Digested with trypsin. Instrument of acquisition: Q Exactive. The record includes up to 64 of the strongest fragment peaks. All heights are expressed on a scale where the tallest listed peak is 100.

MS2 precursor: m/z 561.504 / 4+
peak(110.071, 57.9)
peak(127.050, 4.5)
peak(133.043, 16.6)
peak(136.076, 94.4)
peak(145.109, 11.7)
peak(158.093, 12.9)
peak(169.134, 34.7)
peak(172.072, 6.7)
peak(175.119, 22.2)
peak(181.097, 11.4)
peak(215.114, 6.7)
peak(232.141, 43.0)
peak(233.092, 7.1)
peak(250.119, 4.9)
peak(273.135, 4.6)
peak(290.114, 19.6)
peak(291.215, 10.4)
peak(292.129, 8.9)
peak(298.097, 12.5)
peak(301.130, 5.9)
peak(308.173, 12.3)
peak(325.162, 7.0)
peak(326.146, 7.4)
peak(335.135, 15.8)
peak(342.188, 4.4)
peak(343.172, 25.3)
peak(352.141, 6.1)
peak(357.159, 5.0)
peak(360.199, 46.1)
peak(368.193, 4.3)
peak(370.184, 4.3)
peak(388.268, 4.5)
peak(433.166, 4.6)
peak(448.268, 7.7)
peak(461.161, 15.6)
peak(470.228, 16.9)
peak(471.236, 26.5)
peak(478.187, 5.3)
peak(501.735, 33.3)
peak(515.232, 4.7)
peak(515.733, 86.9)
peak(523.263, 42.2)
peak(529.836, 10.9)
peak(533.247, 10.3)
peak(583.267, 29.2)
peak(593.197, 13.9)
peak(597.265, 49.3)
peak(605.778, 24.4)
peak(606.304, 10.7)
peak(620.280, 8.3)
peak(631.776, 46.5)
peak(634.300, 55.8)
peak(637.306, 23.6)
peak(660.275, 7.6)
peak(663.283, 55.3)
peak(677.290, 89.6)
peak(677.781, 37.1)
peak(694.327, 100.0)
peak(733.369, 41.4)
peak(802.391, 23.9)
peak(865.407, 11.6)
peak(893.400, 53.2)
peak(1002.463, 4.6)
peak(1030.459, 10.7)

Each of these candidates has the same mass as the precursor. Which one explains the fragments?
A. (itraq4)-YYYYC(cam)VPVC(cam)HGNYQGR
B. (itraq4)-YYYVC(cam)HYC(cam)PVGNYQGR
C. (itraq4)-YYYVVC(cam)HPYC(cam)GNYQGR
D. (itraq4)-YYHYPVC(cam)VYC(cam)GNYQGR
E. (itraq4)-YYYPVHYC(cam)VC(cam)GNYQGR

Option: B; peptide: (itraq4)-YYYVC(cam)HYC(cam)PVGNYQGR.

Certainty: almost certain, 99%
Peak identities: 110.07: immonium H, 133.04: immonium C(cam), 136.08: immonium Y, 145.11: whole tag, 158.09: y1-NH3, 172.07: internal GN, 175.12: y1, 215.11: y2-NH3, 232.14: y2, 273.14: internal HY-CO, 292.13: internal YQ, 298.10: internal C(cam)H, 301.13: internal HY, 308.17: b1, 335.14: internal GNY, 342.19: y3-H2O, 343.17: y3-NH3, 357.16: internal C(cam)PV, 360.20: y3, 368.19: internal PVGN, 461.16: internal C(cam)HY, 471.24: b2, 515.73: b6^2, 523.26: y4, 597.27: b7^2, 606.30: a3, 620.28: y5-NH3, 634.30: b3, 637.31: y5, 694.33: y6, 733.37: b4, 865.41: a5, 893.40: b5, 1002.46: a6, 1030.46: b6